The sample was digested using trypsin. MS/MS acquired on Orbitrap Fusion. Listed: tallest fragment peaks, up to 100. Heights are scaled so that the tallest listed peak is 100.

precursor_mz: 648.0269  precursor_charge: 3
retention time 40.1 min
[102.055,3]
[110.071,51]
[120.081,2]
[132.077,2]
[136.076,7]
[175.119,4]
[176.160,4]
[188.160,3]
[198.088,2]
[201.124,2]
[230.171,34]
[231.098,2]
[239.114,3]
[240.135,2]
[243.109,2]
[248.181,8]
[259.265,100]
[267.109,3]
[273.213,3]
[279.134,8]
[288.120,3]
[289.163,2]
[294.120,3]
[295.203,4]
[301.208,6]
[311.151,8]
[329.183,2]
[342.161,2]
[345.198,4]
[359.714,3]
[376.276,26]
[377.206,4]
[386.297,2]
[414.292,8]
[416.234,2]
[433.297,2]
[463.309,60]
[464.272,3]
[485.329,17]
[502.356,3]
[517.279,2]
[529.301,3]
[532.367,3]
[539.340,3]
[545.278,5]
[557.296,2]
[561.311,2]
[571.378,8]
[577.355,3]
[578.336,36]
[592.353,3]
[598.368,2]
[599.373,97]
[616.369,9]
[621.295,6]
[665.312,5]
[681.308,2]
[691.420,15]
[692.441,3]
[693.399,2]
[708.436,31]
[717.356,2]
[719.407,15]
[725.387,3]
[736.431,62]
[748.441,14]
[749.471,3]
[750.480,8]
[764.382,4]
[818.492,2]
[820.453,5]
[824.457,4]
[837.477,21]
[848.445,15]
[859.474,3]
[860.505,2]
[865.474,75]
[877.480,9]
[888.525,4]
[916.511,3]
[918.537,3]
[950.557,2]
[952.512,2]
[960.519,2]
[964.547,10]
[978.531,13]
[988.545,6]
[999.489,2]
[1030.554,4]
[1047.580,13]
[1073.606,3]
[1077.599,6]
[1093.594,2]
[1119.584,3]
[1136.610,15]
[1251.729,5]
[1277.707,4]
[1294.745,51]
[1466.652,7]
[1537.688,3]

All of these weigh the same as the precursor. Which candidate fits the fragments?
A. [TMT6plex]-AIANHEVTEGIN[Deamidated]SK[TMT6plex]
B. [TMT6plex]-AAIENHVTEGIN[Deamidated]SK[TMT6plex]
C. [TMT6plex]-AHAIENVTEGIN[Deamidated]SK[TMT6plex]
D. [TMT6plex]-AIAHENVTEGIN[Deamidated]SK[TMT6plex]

The answer is [TMT6plex]-AIANHEVTEGIN[Deamidated]SK[TMT6plex], option A.

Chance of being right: 99%
Peak labels:
mz,ion
102.055,imm. E
110.071,imm. H
201.124,int(VT)
230.171,tag ion
231.098,int(TE)
239.114,int(HE-CO)
267.109,int(HE)
273.213,a1
288.120,int(TEG)
301.208,b1
359.714,b5-H2O++
376.276,y1
386.297,a2
414.292,b2
463.309,y2
485.329,b3
561.311,y3-NH3
571.378,a4
578.336,y3
599.373,b4
691.420,y4
708.436,a5
719.407,b5-NH3
736.431,b5
748.441,y5
837.477,a6
848.445,b6-NH3
859.474,y6-H2O
865.474,b6
877.480,y6
960.519,y7-H2O
964.547,b7
978.531,y7
1047.580,b8-H2O
1077.599,y8